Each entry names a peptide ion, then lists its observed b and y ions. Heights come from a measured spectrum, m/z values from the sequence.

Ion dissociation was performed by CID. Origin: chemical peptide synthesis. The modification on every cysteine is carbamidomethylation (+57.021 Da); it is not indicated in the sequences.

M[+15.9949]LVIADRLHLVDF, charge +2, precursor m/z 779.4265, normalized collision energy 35
```
picco 261.127 int. 4 [b2]
picco 281.113 int. 2 [y2]
picco 360.195 int. 11 [b3]
picco 380.182 int. 2 [y3]
picco 408.226 int. 2 [b7^2+]
picco 450.259 int. 2 [y7^2+]
picco 464.768 int. 2 [b8^2+]
picco 473.279 int. 3 [b4]
picco 493.266 int. 4 [y4]
picco 533.297 int. 20 [b9^2+]
picco 543.291 int. 4 [y9^2+]
picco 544.316 int. 4 [b5]
picco 589.839 int. 62 [b10^2+]
picco 630.325 int. 9 [y5]
picco 639.374 int. 64 [b11^2+]
picco 649.367 int. 6 [y11^2+]
picco 659.343 int. 5 [b6]
picco 696.887 int. 100 [b12^2+]
picco 705.909 int. 5 [y12^2+]
picco 743.409 int. 11 [y6]
picco 815.444 int. 3 [b7]
picco 899.510 int. 8 [y7]
picco 928.528 int. 12 [b8]
picco 1014.537 int. 5 [y8]
picco 1065.587 int. 16 [b9]
picco 1085.574 int. 11 [y9]
picco 1178.671 int. 4 [b10]
picco 1198.658 int. 12 [y10]
picco 1297.726 int. 3 [y11]
```

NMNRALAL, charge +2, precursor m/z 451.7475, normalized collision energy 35
```
picco 132.102 int. 15 [y1]
picco 203.139 int. 53 [y2]
picco 246.091 int. 14 [b2]
picco 294.140 int. 1 [b5^2+]
picco 316.223 int. 6 [y3]
picco 329.206 int. 2 [y6^2+]
picco 350.682 int. 18 [b6^2+]
picco 360.134 int. 2 [b3]
picco 386.200 int. 81 [b7^2+]
picco 387.260 int. 29 [y4]
picco 394.726 int. 20 [y7^2+]
picco 516.235 int. 6 [b4]
picco 543.361 int. 5 [y5]
picco 587.272 int. 14 [b5]
picco 657.404 int. 46 [y6]
picco 700.356 int. 100 [b6]
picco 771.393 int. 77 [b7]
picco 788.445 int. 3 [y7]
```

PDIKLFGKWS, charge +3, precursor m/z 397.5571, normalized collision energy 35
```
picco 213.087 int. 40 [b2]
picco 227.637 int. 6 [b4^2+]
picco 239.126 int. 1 [y4^2+]
picco 284.179 int. 43 [b5^2+]
picco 292.129 int. 18 [y2]
picco 312.661 int. 31 [y5^2+]
picco 326.171 int. 24 [b3]
picco 357.713 int. 17 [b6^2+]
picco 369.203 int. 64 [y6^2+]
picco 386.224 int. 9 [b7^2+]
picco 420.224 int. 4 [y3]
picco 433.250 int. 19 [y7^2+]
picco 450.271 int. 26 [b8^2+]
picco 454.266 int. 25 [b4]
picco 477.246 int. 59 [y4]
picco 489.792 int. 96 [y8^2+]
picco 543.311 int. 28 [b9^2+]
picco 547.306 int. 100 [y9^2+]
picco 567.350 int. 11 [b5]
picco 624.314 int. 51 [y5]
picco 714.419 int. 2 [b6]
picco 737.398 int. 13 [y6]
picco 771.440 int. 2 [b7]
picco 865.493 int. 2 [y7]
```

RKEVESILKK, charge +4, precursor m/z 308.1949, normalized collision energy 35
```
picco 130.102 int. 26 [y3^3+]
picco 138.108 int. 2 [y2^2+]
picco 143.105 int. 13 [b2^2+]
picco 147.113 int. 31 [y1]
picco 194.650 int. 20 [y3^2+]
picco 196.807 int. 4 [y5^3+]
picco 207.627 int. 24 [b3^2+]
picco 239.822 int. 7 [y6^3+]
picco 243.801 int. 58 [b6^3+]
picco 251.192 int. 9 [y4^2+]
picco 257.161 int. 30 [b4^2+]
picco 272.844 int. 10 [y7^3+]
picco 275.208 int. 56 [y2]
picco 281.496 int. 2 [b7^3+]
picco 285.203 int. 78 [b2]
picco 294.708 int. 41 [y5^2+]
picco 315.859 int. 2 [y8^3+]
picco 319.191 int. 1 [b8^3+]
picco 321.682 int. 13 [b5^2+]
picco 358.557 int. 2 [y9^3+]
picco 359.229 int. 29 [y6^2+]
picco 361.889 int. 11 [b9^3+]
picco 365.198 int. 64 [b6^2+]
picco 388.292 int. 100 [y3]
picco 408.763 int. 57 [y7^2+]
picco 414.246 int. 10 [b3]
picco 421.740 int. 35 [b7^2+]
picco 473.284 int. 11 [y8^2+]
picco 478.282 int. 5 [b8^2+]
picco 501.376 int. 9 [y4]
picco 513.314 int. 6 [b4]
picco 542.330 int. 1 [b9^2+]
picco 588.408 int. 8 [y5]
picco 642.357 int. 2 [b5]
picco 717.451 int. 1 [y6]
picco 729.389 int. 1 [b6]
```